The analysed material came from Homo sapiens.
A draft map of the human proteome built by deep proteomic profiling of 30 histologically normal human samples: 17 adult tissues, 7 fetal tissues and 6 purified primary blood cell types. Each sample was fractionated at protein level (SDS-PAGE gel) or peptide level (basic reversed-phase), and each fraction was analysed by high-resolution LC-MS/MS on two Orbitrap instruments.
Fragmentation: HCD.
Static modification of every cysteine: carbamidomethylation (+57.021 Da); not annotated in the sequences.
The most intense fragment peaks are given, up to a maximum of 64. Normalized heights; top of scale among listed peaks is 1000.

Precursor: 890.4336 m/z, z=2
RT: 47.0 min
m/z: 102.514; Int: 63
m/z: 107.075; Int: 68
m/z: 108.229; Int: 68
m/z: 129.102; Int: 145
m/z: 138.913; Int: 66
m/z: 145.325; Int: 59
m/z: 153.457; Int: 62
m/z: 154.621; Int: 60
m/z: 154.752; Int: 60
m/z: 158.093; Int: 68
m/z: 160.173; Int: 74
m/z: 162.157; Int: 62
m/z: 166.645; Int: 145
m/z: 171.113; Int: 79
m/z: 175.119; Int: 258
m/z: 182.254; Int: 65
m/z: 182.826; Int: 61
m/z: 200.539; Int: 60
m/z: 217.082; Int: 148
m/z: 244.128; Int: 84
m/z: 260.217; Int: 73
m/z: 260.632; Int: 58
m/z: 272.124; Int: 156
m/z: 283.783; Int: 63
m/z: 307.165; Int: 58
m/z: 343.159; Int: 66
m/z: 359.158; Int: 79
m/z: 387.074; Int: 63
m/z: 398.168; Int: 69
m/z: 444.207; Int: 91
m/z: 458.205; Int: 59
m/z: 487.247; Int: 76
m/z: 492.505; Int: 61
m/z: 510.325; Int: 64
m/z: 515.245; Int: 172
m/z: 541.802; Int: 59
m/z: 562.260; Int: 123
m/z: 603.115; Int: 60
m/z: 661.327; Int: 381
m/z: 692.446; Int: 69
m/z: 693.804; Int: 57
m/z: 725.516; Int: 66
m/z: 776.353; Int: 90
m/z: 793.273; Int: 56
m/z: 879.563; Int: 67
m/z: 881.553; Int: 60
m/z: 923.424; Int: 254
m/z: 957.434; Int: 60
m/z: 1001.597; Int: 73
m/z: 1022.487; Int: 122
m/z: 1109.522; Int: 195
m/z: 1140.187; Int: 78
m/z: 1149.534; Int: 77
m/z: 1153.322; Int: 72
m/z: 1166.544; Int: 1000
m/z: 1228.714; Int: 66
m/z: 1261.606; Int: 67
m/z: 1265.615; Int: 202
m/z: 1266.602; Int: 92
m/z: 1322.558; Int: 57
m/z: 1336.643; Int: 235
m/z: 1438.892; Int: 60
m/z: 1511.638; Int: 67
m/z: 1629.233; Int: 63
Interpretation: GVDTAAVGSVFDVSNADR
Confidence: confident, 99%
Also possible: none found
Mods: none
Molecular formula: C74H118N22O29
Calculated mass: 1778.8435 Da
Error: +5.1 ppm
Matched intensity: 59%
Protein: Creatine kinase M-type (CKM, P06732)
Protein positions: 324-341
Observed mass: 1778.853 Da
Labelled peaks: y11 at 1166.544 | y6 at 661.327 | y1 at 175.119 | y8 at 923.424 | y13 at 1336.643 | y12 at 1265.615 | y10 at 1109.522 | b6 at 515.245 | b3 at 272.124 | int. DT at 217.082 | a2 at 129.102 | y5 at 562.260 | y9 at 1022.487 | b5 at 444.207 | y7 at 776.353 | a3 at 244.128 | int. DTAA at 359.158 | int. AV at 171.113 | y11-NH3 at 1149.534 | a6 at 487.247 | y1-NH3 at 158.093 | y4-NH3 at 458.205